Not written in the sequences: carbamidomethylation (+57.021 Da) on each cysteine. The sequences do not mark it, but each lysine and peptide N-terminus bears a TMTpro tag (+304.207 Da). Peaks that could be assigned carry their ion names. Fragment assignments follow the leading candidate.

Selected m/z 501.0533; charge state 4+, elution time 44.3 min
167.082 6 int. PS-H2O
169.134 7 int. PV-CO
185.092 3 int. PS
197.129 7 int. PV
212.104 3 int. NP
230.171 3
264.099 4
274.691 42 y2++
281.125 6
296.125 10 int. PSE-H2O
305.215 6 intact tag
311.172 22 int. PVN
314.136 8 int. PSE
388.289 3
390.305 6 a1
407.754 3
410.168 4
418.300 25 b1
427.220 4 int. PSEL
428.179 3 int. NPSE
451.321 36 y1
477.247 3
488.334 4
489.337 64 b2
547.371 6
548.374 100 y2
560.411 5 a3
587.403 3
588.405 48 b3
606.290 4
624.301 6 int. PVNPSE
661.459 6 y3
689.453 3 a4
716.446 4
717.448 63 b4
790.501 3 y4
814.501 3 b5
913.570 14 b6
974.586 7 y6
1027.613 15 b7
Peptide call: IAVEPVNPSELPK, 99%
Modifications: only the fixed ones | Elemental formula: C79[13C]14H155N17[15N]4O26 | Calculated monoisotopic mass: 2000.1803 Da | Precursor mass error: +1.9 ppm

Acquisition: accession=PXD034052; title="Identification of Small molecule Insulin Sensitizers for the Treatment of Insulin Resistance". Biological source: Mus musculus. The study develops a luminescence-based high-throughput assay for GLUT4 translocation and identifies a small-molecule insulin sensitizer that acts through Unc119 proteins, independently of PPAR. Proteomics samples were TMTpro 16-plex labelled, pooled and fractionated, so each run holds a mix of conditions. Sample conditions: multiplex: pooled TMTpro-16plex channels of mixed experimental conditions. The enzyme used for digestion was trypsin. Instrument: Orbitrap Eclipse; fragmentation: HCD.